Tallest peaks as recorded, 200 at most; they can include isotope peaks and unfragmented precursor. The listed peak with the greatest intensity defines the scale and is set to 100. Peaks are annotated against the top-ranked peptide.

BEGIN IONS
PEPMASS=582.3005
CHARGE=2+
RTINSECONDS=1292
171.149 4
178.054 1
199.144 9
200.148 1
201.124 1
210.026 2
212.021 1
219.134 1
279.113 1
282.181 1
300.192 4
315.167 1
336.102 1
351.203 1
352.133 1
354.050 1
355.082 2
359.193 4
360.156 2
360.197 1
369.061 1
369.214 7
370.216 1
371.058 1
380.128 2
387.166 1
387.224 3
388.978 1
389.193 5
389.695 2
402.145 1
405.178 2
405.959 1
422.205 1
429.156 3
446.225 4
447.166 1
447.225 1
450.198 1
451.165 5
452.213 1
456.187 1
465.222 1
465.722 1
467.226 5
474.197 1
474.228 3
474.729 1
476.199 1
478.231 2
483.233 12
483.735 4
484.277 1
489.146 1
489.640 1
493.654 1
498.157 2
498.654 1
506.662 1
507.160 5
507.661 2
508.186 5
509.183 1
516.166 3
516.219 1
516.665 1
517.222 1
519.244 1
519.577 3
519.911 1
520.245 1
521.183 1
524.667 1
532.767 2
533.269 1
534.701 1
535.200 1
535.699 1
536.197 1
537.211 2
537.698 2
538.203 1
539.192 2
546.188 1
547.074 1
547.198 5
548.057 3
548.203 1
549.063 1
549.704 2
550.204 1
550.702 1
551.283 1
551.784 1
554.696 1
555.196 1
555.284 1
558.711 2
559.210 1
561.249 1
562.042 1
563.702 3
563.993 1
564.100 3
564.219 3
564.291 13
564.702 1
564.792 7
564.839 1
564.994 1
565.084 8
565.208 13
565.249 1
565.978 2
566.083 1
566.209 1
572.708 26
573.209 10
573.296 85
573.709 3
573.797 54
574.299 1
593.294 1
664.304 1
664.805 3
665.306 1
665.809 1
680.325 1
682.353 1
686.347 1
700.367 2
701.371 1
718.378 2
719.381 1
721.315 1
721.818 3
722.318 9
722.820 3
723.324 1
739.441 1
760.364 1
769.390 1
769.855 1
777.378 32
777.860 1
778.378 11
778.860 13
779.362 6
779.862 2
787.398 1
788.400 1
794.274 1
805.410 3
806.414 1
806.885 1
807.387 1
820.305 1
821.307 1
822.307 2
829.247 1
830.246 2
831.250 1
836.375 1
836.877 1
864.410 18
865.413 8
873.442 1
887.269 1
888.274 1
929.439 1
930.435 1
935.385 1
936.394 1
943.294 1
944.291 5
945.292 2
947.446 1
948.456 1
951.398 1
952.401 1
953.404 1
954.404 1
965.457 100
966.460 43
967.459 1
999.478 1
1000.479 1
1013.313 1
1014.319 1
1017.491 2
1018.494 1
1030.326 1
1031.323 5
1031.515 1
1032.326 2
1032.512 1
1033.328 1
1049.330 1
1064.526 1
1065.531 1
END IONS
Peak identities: 359.193 = y3+ +PDK | 446.225 = y4+ +S | 593.294 = y5+ +F | 680.325 = y6+ +S | 777.378 = y7+ +P | 389.193 = y7++ | 864.410 = y8+ +S | 965.457 = y9+ +T | 483.233 = y9++ | 1064.526 = y10+ +V | 532.767 = y10++ | 199.144 = b2+ +VV | 300.192 = b3+ +T | 387.224 = b4+ +S | 484.277 = b5+ +P | 718.378 = b7+ +SF | 805.410 = b8+ +S | 1017.491 = b10+ +PD | 947.446 = y9-H2O+ | 474.228 = y9-H2O++ | 282.181 = b3-H2O+ | 369.214 = b4-H2O+ | 700.367 = b7-H2O+ | 787.398 = b8-H2O+ | 999.478 = b10-H2O+ | 171.149 = a2+ | 573.296 = p-H2O++ | 201.124 = internal VT | 200.148 = b2+ iso1 | 360.197 = y3+ iso1 | 370.216 = b4-H2O+ iso1 | 389.695 = y7++ iso1 | 447.225 = y4+ iso1 | 474.729 = y9-H2O++ iso1 | 483.735 = y9++ iso1 | 533.269 = y10++ iso1 | 573.797 = p-H2O++ iso1 | 574.299 = p-H2O++ iso2 | 701.371 = b7-H2O+ iso1 | 719.381 = b7+ iso1 | 778.378 = y7+ iso1 | 788.400 = b8-H2O+ iso1 | 806.414 = b8+ iso1 | 865.413 = y8+ iso1 | 948.456 = y9-H2O+ iso1 | 966.460 = y9+ iso1 | 967.459 = y9+ iso2 | 1000.479 = b10-H2O+ iso1 | 1018.494 = b10+ iso1 | 1065.531 = y10+ iso1
Possible peptides:
  VVTSPSFSPDK | almost certain
Modifications: none
Bond coverage: 9 of 10
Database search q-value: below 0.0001
Protein match: Fructose-bisphosphate aldolase class 1 (fda, P67472)
Organism: Staphylococcus aureus
Stretches of unproven order: P9-D10

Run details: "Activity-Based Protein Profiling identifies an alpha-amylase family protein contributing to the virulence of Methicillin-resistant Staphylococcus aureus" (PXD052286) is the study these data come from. The analysed material came from Staphylococcus aureus. The sample: strain: USA300 JE2; material: cells; medium: tryptic soy agar with 100 mM MgCl2; time: 24 h growth; extract: streptavidin enrichment of probe-labelled proteins. Peptides were generated by digestion with trypsin. Fragmentation: CID; instrument: LTQ Orbitrap.